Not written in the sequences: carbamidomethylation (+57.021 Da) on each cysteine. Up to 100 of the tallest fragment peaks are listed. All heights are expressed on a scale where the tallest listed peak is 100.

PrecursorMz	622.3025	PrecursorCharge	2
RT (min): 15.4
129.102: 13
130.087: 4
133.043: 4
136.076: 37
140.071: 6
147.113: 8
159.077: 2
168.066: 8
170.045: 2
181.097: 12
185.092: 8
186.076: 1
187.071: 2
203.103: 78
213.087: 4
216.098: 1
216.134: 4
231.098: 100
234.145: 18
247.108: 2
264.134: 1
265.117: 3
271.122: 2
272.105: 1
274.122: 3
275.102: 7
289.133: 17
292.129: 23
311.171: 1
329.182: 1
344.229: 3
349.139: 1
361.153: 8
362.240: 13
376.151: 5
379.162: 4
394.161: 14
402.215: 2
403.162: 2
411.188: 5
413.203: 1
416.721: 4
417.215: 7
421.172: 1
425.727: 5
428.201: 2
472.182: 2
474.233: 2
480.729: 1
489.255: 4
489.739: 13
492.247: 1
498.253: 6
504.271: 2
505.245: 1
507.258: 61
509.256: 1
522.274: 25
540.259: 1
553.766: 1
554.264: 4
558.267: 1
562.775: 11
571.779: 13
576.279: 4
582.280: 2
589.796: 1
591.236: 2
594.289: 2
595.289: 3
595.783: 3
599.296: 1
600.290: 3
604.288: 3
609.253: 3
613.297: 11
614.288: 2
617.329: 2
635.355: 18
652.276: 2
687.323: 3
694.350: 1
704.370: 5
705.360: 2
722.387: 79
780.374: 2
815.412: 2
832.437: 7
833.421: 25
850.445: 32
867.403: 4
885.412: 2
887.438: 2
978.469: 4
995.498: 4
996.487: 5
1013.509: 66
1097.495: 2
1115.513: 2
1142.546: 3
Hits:
1) TEYQSLCKSK: 0.99
Error: -0.8 ppm | Share of listed intensity explained: 84%
What each peak is: 147.113 (y1) | 234.145 (y2) | 362.240 (y3) | 522.274 (y4) | 635.355 (y5) | 722.387 (y6) | 850.445 (y7) | 425.727 (y7^2+) | 1013.509 (y8) | 507.258 (y8^2+) | 1142.546 (y9) | 571.779 (y9^2+) | 231.098 (b2) | 394.161 (b3) | 609.253 (b5) | 1097.495 (b9) | 129.102 (y1-H2O) | 130.087 (y1-NH3) | 216.134 (y2-H2O) | 344.229 (y3-H2O) | 505.245 (y4-NH3) | 704.370 (y6-H2O) | 705.360 (y6-NH3) | 832.437 (y7-H2O) | 833.421 (y7-NH3) | 416.721 (y7-H2O^2+) | 417.215 (y7-NH3^2+) | 995.498 (y8-H2O) | 996.487 (y8-NH3) | 498.253 (y8-H2O^2+) | 562.775 (y9-H2O^2+) | 213.087 (b2-H2O) | 376.151 (b3-H2O) | 591.236 (b5-H2O) | 203.103 (a2) | 613.297 (parent-H2O^2+) | 216.098 (int QS) | 264.134 (int YQ-CO) | 274.122 (int LC) | 289.133 (int CK) | 292.129 (int YQ) | 311.171 (int QSL-H2O) | 329.182 (int QSL) | 361.153 (int SLC) | 379.162 (int YQS) | 402.215 (int LCK) | 403.162 (int EYQ-H2O) | 421.172 (int EYQ) | 492.247 (int YQSL) | 133.043 (imm(C(cam))) | 136.076 (imm(Y))

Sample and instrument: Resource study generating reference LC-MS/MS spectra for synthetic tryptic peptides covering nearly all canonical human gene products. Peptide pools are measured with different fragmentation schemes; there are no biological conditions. Recorded for this sample: run type: standard. Fragmentation was done with HCD. These are synthetic peptides, not a digest.